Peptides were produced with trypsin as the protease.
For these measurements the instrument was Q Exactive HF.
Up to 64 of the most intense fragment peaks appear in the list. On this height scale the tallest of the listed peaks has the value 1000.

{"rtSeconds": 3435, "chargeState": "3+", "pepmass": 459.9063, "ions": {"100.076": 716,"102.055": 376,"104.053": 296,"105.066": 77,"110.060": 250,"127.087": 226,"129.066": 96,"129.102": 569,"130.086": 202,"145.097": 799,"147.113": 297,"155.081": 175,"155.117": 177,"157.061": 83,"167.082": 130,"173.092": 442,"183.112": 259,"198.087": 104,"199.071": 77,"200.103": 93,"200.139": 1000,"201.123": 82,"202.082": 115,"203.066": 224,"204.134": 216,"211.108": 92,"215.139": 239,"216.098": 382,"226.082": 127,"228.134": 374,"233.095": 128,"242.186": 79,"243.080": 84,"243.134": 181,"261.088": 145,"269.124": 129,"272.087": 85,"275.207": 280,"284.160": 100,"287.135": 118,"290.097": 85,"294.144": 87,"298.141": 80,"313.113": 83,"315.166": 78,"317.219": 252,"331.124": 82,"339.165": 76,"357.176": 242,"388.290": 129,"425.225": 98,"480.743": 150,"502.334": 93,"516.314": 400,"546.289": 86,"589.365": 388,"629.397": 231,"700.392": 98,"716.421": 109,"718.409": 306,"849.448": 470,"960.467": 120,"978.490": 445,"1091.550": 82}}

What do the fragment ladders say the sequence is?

The neutral mass calculated from the precursor m/z 459.9063 and charge 3+ is 1376.697 Da.

y series, C-terminal residue first, counted from water plus a proton (19.018):
y1 147.113: +128.095 = K
y2 275.207: +128.094 = K
y3 388.290: +113.083 = L/I
y4 502.334: +114.044 = N
y5 589.365: +87.031 = S
y6 718.409: +129.044 = E
y7 849.448: +131.039 = M
y8 978.490: +129.042 = E
MH+ - last y ion: 399.21 = an unresolved gap

b series, read from the N-terminus, beginning at a proton (1.007):
b2 173.092: +172.085 = a gap that could be A + T
b3 287.135: +114.043 = N

From b 287.135, y 978.490 and the neutral mass: 113.09 = L/I

Together the steps give [gap 172.085]NLEMESNLKK, with each open stretch written as its mass. Leu and Ile weigh the same, so both are written L.

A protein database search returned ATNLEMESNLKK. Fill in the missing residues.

172.085: AT, 172.085 by calculation
Total: 1376.697 Da calculated, 1376.697 Da from the precursor.

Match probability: 99%
Peak annotations:
mz,ion
102.055,E immonium
104.053,M immonium
129.102,y(1)-H2O
130.086,y(1)-NH3
145.097,a(2)
147.113,y(1)
155.081,b(2)-H2O
173.092,b(2)
269.124,b(3)-H2O
275.207,y(2)
287.135,b(3)
313.113,internal-ESN-H2O
315.166,internal-SNL
331.124,internal-ESN
339.165,internal-NLE-H2O
357.176,internal-NLE
388.290,y(3)
425.225,y(7)++
480.743,y(8)-H2O++
502.334,y(4)
546.289,y(9)++
589.365,y(5)
700.392,y(6)-H2O
718.409,y(6)
849.448,y(7)
978.490,y(8)